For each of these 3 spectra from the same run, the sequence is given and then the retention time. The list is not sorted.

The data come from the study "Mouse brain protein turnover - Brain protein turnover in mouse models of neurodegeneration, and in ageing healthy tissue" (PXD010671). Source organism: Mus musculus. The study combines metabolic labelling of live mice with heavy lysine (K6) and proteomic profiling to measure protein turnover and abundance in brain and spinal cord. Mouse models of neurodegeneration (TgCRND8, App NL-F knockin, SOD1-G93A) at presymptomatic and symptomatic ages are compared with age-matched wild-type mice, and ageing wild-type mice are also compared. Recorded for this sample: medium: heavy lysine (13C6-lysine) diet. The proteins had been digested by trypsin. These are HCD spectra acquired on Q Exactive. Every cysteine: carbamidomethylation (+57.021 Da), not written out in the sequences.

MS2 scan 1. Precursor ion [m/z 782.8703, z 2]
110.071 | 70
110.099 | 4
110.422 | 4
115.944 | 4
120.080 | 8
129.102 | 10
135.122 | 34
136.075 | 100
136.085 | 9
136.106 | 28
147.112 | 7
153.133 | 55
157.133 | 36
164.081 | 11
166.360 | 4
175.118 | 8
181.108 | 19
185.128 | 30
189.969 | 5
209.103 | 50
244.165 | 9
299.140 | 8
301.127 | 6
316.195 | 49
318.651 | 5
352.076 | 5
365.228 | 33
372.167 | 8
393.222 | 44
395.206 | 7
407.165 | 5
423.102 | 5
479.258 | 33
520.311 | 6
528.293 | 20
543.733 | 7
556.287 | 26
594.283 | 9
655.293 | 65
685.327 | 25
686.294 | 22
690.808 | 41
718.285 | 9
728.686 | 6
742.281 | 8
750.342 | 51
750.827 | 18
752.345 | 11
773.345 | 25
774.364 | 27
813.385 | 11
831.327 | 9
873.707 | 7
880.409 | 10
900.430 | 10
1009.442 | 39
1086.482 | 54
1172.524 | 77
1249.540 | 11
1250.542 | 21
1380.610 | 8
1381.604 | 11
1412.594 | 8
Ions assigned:
| m/z | ion |
|---|---|
| 110.07 | H immonium |
| 135.12 | y1-H2O |
| 136.08 | Y immonium |
| 136.11 | y1-NH3 |
| 153.13 | y1 |
| 157.13 | a2 |
| 181.11 | AH-CO internal |
| 185.13 | b2 |
| 209.10 | AH internal |
| 301.13 | HY internal |
| 316.20 | y2 |
| 365.23 | a4 |
| 372.17 | AHY internal |
| 393.22 | b4 |
| 479.26 | y3 |
| 528.29 | a5 |
| 556.29 | b5 |
| 594.28 | y4 |
| 655.29 | y10 2+ |
| 685.33 | b6 |
| 690.81 | y11 2+ |
| 752.35 | y6 |
| 774.36 | parent-NH3 2+ |
| 813.39 | b7 |
| 880.41 | y7 |
| 1009.44 | y8 |
| 1086.48 | b10 |
| 1172.52 | y9 |
| 1249.54 | b11 |
| 1380.61 | y11 |
| 1381.60 | y11 13C |
| 1412.59 | b12 |
Putative peptide: AIAHYEQSADYYK[Label:13C(6)]
Probability correct: 0.99
Next best: none
Elution time: 39.3 minutes

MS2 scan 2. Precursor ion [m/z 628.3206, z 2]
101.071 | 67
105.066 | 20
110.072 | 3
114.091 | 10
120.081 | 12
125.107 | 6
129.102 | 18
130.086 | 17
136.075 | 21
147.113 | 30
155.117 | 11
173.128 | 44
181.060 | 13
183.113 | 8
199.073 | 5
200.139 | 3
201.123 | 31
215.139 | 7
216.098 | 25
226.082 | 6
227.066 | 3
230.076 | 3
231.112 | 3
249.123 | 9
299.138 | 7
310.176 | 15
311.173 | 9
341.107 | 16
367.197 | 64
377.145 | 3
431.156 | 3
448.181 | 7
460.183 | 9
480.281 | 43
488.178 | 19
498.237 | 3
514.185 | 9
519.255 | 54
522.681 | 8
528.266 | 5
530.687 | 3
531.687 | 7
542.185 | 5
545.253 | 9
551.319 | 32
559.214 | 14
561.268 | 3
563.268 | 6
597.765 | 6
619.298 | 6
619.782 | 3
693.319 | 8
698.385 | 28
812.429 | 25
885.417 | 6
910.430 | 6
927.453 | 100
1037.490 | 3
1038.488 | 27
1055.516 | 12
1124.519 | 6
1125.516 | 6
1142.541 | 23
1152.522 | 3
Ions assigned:
| m/z | ion |
|---|---|
| 101.07 | Q immonium |
| 120.08 | F immonium |
| 129.10 | y1-H2O |
| 130.09 | y1-NH3 |
| 136.08 | Y immonium |
| 147.11 | y1 |
| 173.13 | a2 |
| 183.11 | b2-H2O |
| 201.12 | b2 |
| 216.10 | SQ internal |
| 230.08 | N[Deamidated]N internal |
| 310.18 | y2 |
| 311.17 | b3-H2O |
| 367.20 | y3 |
| 377.15 | N[Deamidated]NF internal |
| 448.18 | N[Deamidated]NFA internal |
| 480.28 | y4 |
| 528.27 | y9 2+ |
| 551.32 | y5 |
| 563.27 | y10-NH3 2+ |
| 698.39 | y6 |
| 812.43 | y7 |
| 910.43 | y8-NH3 |
| 927.45 | y8 |
| 1038.49 | y9-NH3 |
| 1055.52 | y9 |
| 1125.52 | y10-NH3 |
| 1142.54 | y10 |
Putative peptide: LSQN[Deamidated]NFALGYK
Probability correct: 0.98
Next best: none
Elution time: 40.6 minutes

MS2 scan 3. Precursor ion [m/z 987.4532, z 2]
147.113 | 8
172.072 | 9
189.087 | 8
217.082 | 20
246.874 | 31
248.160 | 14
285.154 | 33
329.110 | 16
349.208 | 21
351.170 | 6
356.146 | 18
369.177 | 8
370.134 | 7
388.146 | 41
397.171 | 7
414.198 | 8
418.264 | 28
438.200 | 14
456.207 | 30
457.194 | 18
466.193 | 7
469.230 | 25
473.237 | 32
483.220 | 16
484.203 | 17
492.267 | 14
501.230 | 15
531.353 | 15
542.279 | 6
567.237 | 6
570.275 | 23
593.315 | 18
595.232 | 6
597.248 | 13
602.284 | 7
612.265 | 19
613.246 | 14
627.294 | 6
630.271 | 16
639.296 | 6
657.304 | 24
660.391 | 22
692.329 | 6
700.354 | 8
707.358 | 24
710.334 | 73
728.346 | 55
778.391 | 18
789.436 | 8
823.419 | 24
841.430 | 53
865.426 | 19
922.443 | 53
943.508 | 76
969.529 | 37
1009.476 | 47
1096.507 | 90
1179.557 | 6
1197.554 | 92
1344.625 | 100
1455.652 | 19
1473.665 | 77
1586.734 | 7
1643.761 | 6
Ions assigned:
| m/z | ion |
|---|---|
| 147.11 | y1 |
| 172.07 | NG internal |
| 189.09 | a2 |
| 217.08 | b2 |
| 248.16 | y2 |
| 285.15 | NGL internal |
| 349.21 | y3 |
| 370.13 | b4-H2O |
| 388.15 | b4 |
| 414.20 | ENGL internal |
| 473.24 | a5 |
| 483.22 | b5-H2O |
| 484.20 | b5-NH3 |
| 492.27 | y4 |
| 501.23 | b5 |
| 593.32 | y5 |
| 612.27 | b6-H2O |
| 613.25 | b6-NH3 |
| 630.27 | b6 |
| 707.36 | y6 |
| 778.39 | y7 |
| 865.43 | y8 |
| 922.44 | y9 |
| 1009.48 | y10 |
| 1096.51 | y11 |
| 1179.56 | y12-H2O |
| 1197.55 | y12 |
| 1344.63 | y13 |
| 1455.65 | y14-H2O |
| 1473.67 | y14 |
| 1586.73 | y15 |
| 1643.76 | y16 |
Putative peptide: SENGLEFTSSGSANTE[Methyl]TTK
Probability correct: 0.90
Next best: none
Elution time: 35.7 minutes